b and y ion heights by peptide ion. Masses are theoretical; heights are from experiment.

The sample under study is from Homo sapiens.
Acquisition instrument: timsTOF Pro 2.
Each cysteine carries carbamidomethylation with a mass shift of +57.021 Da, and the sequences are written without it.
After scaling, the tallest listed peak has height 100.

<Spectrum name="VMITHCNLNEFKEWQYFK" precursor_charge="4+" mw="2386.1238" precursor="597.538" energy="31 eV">
<mass>294.181 457.245 585.303 652.819 709.841 771.382 900.425 903.419 971.949 1022.473 1028.520 1175.588</mass>
<RelativeIntensity>75.0 39.6 28.1 100.0 44.8 12.5 10.4 72.9 10.4 56.2 24.0 30.2</RelativeIntensity>
<ion>"y2" "y3" "y4" "y9²⁺" "y10²⁺" "y5" "y6" "y13²⁺" "y14²⁺" "y15²⁺" "y7" "y8"</ion>
</Spectrum>

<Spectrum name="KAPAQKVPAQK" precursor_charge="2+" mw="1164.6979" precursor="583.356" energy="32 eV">
<mass>275.171 297.192 346.208 443.261 496.288 542.330 624.383 670.425 723.451 798.483 820.504 869.520 891.541 966.573 1019.600 1037.610</mass>
<RelativeIntensity>6.2 12.4 25.3 100.0 48.3 24.2 23.0 30.3 32.6 23.0 12.4 20.8 28.7 29.2 37.1 37.6</RelativeIntensity>
<ion>"y2" "b3" "y3" "y4" "b5" "y5" "b6" "y6" "b7" "y7" "b8" "y8" "b9" "y9" "b10" "y10"</ion>
</Spectrum>

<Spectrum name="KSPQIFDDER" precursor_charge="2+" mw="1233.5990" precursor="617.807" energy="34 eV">
<mass>304.162 419.188 441.246 534.215 554.330 681.284 794.368 816.425 922.427 931.452 1019.479 1106.511</mass>
<RelativeIntensity>59.6 10.1 30.3 36.7 21.1 49.5 50.4 59.6 44.0 33.9 23.9 100.0</RelativeIntensity>
<ion>"y2" "y3" "b4" "y4" "b5" "y5" "y6" "b7" "y7" "b8" "y8" "y9"</ion>
</Spectrum>

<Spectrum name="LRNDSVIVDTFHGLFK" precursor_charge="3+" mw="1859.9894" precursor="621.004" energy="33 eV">
<mass>384.235 407.265 464.287 482.748 499.262 506.775 532.282 557.299 586.294 601.346 685.363 727.873 748.414 784.415 798.447 849.462 964.489 1012.542 1063.557 1113.590 1176.641</mass>
<RelativeIntensity>52.2 61.1 67.2 88.5 32.7 71.7 42.5 55.8 41.6 84.1 100.0 64.6 54.9 52.2 57.5 30.1 23.9 28.3 56.6 12.4 19.5</RelativeIntensity>
<ion>"b3" "y3" "y4" "y8²⁺" "b4" "b9²⁺" "y9²⁺" "b10²⁺" "b5" "y5" "b6" "b13²⁺" "y6" "b14²⁺" "b7" "y7" "y8" "b9" "y9" "b10" "y10"</ion>
</Spectrum>

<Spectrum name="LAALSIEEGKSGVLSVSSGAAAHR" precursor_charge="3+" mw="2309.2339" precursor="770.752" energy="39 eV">
<mass>256.166 312.178 369.250 378.691 383.215 428.225 454.252 456.282 525.289 528.283 569.366 577.817 582.311 628.348 649.844 669.343 684.890 698.408 713.892 728.406 742.402 756.375 806.924 855.443 871.445 884.472 927.987 942.475 964.520 971.503 1012.567 1028.045 1055.559 1063.564 1099.082 1099.599 1156.621 1211.649 1255.689 1298.681 1455.805</mass>
<RelativeIntensity>57.0 28.1 32.2 45.5 47.1 22.3 42.1 33.9 63.6 100.0 44.6 50.4 94.2 25.6 27.3 47.9 42.1 27.3 26.4 22.3 50.4 71.1 9.1 18.2 41.3 18.2 33.9 44.6 19.0 55.4 41.3 19.0 96.7 27.3 36.4 31.4 33.1 8.3 8.3 8.3 32.2</RelativeIntensity>
<ion>"b3" "y2" "b4" "y8²⁺" "y3" "y9²⁺" "y4" "b5" "y5" "y11²⁺" "b6" "y12²⁺" "y6" "b13²⁺" "y14²⁺" "y7" "b14²⁺" "b7" "y15²⁺" "b15²⁺" "y16²⁺" "y8" "y17²⁺" "y9" "y18²⁺" "b9" "y19²⁺" "y10" "b21²⁺" "y20²⁺" "b10" "y21²⁺" "y11" "y22²⁺" "y23²⁺" "b11" "b12" "y13" "b13" "y14" "b15"</ion>
</Spectrum>

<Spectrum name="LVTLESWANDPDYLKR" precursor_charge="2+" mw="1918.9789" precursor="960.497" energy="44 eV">
<mass>314.207 416.298 556.334 579.361 643.366 791.441 906.468 1020.511 1091.548 1129.552 1364.659</mass>
<RelativeIntensity>59.7 43.0 35.1 26.3 20.2 100.0 60.5 46.5 25.4 45.6 8.8</RelativeIntensity>
<ion>"b3" "y3" "b5" "y4" "b6" "y6" "y7" "y8" "y9" "b10" "y11"</ion>
</Spectrum>

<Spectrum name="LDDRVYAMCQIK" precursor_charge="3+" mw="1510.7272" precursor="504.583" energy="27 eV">
<mass>500.246 548.286 562.747 584.802 599.315 642.315 679.327 699.829 750.364</mass>
<RelativeIntensity>14.3 28.6 61.0 50.6 13.0 36.4 63.6 55.9 100.0</RelativeIntensity>
<ion>"b4" "y4" "b9²⁺" "y9²⁺" "b5" "y10²⁺" "y5" "y11²⁺" "y6"</ion>
</Spectrum>

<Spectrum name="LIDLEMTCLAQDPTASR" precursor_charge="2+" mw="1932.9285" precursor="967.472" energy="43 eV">
<mass>333.188 342.202 531.289 584.329 646.315 774.374 816.417 845.411 976.448 1089.532 1118.526 1160.569 1350.614 1403.655</mass>
<RelativeIntensity>25.0 100.0 65.2 60.9 35.9 14.1 64.1 10.9 26.1 26.1 23.9 63.0 15.2 14.1</RelativeIntensity>
<ion>"y3" "b3" "y5" "b5" "y6" "y7" "b7" "y8" "b8" "b9" "y10" "b10" "y12" "b12"</ion>
</Spectrum>